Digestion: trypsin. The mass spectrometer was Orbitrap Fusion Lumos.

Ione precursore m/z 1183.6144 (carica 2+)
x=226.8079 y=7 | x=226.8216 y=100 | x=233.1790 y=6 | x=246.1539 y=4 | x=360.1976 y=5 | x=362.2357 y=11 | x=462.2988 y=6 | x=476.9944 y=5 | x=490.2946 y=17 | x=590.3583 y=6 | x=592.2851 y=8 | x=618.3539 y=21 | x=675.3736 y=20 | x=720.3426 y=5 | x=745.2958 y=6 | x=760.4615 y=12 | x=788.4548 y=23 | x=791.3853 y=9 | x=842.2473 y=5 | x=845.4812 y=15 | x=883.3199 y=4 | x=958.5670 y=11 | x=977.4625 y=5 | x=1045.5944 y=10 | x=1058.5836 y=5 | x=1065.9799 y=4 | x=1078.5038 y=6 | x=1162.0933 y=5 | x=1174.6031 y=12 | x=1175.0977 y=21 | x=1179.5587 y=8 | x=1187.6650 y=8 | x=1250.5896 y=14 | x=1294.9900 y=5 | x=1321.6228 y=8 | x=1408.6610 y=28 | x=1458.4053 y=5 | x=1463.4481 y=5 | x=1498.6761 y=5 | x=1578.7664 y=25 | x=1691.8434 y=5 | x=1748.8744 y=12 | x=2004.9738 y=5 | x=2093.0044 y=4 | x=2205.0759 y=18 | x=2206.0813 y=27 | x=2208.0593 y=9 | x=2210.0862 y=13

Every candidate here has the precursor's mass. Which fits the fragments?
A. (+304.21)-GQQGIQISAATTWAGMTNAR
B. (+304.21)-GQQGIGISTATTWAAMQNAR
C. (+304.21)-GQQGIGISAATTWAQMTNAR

Pick C, (+304.21)-GQQGIGISAATTWAQMTNAR. For the b and y ions, the match counts are 16 for A, 16 for B and 24 for C.

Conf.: 0.99
Fragment ions:
y13: 1408.6610
y15: 1578.7664
b5: 788.4548
b3: 618.3539
parent-NH3²⁺: 1175.0977
b4: 675.3736
b2: 490.2946
b6: 845.4812
y11: 1250.5896
parent-H2O²⁺: 1174.6031
a5: 760.4615
y17: 1748.8744
b1: 362.2357
b7: 958.5670
b8: 1045.5944
y7: 791.3853
y10: 1179.5587
y12: 1321.6228
y5: 592.2851
b10: 1187.6650
a2: 462.2988
y9: 1078.5038
a3: 590.3583
y19: 2004.9738
y8: 977.4625
y16: 1691.8434
y3: 360.1976
y6: 720.3426
y2: 246.1539